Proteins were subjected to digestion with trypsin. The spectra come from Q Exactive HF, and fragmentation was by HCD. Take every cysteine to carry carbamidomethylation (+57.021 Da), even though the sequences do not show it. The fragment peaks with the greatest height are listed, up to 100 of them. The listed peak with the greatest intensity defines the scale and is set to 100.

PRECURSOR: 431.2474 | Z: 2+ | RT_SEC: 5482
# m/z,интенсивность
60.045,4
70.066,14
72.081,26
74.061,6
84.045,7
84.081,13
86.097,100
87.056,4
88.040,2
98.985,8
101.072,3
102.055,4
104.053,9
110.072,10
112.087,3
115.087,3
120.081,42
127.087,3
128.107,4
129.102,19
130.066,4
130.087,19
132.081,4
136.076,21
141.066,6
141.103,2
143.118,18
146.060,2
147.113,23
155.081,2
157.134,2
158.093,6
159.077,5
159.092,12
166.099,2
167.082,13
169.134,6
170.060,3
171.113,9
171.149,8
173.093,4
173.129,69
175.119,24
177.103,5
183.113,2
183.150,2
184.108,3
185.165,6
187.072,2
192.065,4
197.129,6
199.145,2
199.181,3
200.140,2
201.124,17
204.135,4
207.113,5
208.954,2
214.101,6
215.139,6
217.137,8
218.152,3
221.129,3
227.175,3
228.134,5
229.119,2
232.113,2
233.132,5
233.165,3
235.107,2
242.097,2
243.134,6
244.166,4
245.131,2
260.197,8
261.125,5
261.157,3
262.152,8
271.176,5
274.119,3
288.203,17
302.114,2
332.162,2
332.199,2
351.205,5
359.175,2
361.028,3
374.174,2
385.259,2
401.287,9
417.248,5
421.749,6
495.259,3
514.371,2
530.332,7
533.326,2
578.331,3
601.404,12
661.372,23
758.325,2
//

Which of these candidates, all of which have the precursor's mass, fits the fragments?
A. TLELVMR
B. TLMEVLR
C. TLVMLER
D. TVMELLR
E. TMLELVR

Option D, TVMELLR. Totals of matched b and y ions: 2 for A, 3 for B, 3 for C, 7 for D and 1 for E.

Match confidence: 0.99
Fragment assignments: {"Imm-V": 72.081, "a1": 74.061, "Imm-E-H2O": 84.045, "Imm-L/I": 86.097, "Imm-E": 102.055, "Imm-M": 104.053, "Imm-R-NH3": 112.087, "y1-NH3": 158.093, "a2": 173.129, "y1": 175.119, "b2-H2O": 183.113, "b2": 201.124, "y2-NH3": 271.176, "y2": 288.203, "b3": 332.162, "int MEL": 374.174, "y3": 401.287, "y4": 530.332, "y5": 661.372}